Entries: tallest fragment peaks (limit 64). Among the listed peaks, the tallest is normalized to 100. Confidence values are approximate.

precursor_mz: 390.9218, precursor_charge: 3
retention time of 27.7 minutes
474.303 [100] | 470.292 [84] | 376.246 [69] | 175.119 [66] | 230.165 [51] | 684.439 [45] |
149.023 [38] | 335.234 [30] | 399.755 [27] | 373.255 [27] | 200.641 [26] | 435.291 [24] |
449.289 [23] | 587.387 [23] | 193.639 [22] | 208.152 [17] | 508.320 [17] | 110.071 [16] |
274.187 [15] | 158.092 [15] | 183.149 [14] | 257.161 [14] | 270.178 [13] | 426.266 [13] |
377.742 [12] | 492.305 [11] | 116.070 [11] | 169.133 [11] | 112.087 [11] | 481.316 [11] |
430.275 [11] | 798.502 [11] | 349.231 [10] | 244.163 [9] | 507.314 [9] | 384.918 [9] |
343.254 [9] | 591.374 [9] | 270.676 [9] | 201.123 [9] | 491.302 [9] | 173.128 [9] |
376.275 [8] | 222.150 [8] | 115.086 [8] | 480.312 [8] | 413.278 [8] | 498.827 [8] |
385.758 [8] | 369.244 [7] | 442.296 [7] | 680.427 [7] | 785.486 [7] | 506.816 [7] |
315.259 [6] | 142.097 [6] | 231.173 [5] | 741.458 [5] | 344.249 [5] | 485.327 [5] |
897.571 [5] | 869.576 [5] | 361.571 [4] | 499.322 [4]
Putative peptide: [TMT6plex]-RTPITVVR - 0.99
PTMs: a TMT 6/10/11-plex tag on the N-terminus
Chemical formula: C49[13C]4H96N15[15N]O13
Calculated monoisotopic mass: 1169.7447 Da
Error: -1.0 ppm
Matched intensity: 51%
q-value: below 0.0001
Taxon: Mus musculus
Residues whose order the peaks leave open: none
Peak annotations: 112.087 R-NH3 immonium; 158.092 y1-NH3; 173.128 int(TV-CO); 175.119 y1; 193.639 b1²⁺; 201.123 int(TV); 244.163 b2²⁺; 257.161 y2-NH3; 274.187 y2; 349.231 b4²⁺; 373.255 y3; 384.918 precursor-H2O³⁺; 399.755 b5²⁺; 413.278 int(ITVV); 449.289 b6²⁺; 470.292 b2-NH3; 474.303 y4; 498.827 b7²⁺; 587.387 y5; 680.427 b4-NH3; 684.439 y6; 785.486 y7; 798.502 b5; 869.576 a6; 897.571 b6

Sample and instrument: The biological source of the sample is Mus musculus. Sample conditions: strain: C57BL/6N; sex: male and female mixed in TMT set. Protease: trypsin. MS2 spectra: HCD, acquired on Orbitrap Exploris 240.